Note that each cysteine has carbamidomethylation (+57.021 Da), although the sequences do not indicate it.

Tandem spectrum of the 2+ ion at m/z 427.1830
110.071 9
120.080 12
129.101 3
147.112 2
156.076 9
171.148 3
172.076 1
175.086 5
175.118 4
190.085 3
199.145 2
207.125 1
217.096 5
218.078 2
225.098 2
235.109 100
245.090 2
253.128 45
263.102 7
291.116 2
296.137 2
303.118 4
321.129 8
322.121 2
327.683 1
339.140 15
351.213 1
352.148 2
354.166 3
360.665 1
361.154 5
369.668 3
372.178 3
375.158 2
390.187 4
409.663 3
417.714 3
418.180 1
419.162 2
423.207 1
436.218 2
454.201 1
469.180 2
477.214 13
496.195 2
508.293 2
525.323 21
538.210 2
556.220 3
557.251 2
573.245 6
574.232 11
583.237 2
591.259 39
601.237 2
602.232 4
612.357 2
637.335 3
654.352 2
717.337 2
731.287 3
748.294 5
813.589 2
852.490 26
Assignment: DFNSHPH
Estimated confidence: very high, 99%
Other contenders: none close
Theoretical neutral mass: 852.3515 Da
Share of listed intensity explained: 68%
Backbone bonds with an ion: 6 of 6
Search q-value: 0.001
Source protein: Regulatory protein zeste (z, P09956)
Taxon: Drosophila melanogaster
Precursor neutral mass: 852.351 Da
Specificity: one end was not made by the enzyme
Peak annotations:
imm H: 110.071
imm F: 120.080
y1: 156.076
int. SH: 225.098
a2: 235.109
b2-H2O: 245.090
y2: 253.128
b2: 263.102
y5++: 296.137
int. NSH-H2O: 321.129
int. NSH: 339.140
y6-H2O++: 360.665
y6-NH3++: 361.154
y6++: 369.668
y3-H2O: 372.178
y3: 390.187
precursor-H2O++: 418.180
y4: 477.214
y5-H2O: 573.245
y5-NH3: 574.232
y5: 591.259
b5: 601.237

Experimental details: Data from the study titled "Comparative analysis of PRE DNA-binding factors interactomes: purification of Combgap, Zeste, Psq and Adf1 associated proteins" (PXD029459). Origin (species): Drosophila melanogaster. Protease used: trypsin. The instrument in this experiment was Orbitrap Fusion Lumos.